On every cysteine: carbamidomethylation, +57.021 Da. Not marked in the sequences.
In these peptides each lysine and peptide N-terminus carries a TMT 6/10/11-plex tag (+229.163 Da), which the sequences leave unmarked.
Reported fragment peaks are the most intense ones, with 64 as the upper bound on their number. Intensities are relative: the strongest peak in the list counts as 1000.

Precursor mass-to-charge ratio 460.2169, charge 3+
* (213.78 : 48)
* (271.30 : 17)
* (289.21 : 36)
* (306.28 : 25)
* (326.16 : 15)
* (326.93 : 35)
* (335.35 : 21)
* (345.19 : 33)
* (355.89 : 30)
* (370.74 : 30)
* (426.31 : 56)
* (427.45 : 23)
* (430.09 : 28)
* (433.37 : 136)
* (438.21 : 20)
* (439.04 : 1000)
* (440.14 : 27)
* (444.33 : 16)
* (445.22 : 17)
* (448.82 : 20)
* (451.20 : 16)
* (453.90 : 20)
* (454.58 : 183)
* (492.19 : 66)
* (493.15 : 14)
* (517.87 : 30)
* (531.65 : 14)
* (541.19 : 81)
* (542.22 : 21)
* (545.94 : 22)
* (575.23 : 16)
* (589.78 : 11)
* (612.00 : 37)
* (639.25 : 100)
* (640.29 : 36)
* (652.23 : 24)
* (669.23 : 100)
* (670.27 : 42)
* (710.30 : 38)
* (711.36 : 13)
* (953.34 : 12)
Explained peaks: 289.21 y2 +NR, 426.31 y3 +H, 213.78 y3^2, 541.19 y4 +D, 669.23 y5 +Q, 335.35 y5^2, 370.74 y6^2 +A, 517.87 y8^2 +M(+15.99)F, 345.19 b1 +D, 492.19 b2 +M(+15.99), 639.25 b3 +F, 710.30 b4 +A, 953.34 b6 +QD, 545.94 b7^2 +H, 652.23 y5-NH3, 454.58 prec-H2O^3, 493.15 b2 M+1, 542.22 y4 M+1, 640.29 b3 M+1, 670.27 y5 M+1, 711.36 b4 M+1
Rank 1: DM(+15.99)FAQDHNR
Confidence: near certain
Mods: oxidation on M2
Monoisotopic mass: 1377.6298 Da
Backbone bonds with an ion: 7 of 8
From protein: Glucose-6-phosphate isomerase (GPI, A0SNW8)
Position in protein: 20-28
Order taken from the database: N8-R9

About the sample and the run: Organism(s): Paratrimastix pyriformis. Experimental condition: material: cells; tmt channels: differential centrifugation subcellular fractions (LOPIT). Proteins were subjected to digestion with trypsin. Peptides were fragmented with CID and the spectra were recorded on Orbitrap Fusion. Fragment tolerance: 0.5 m/z.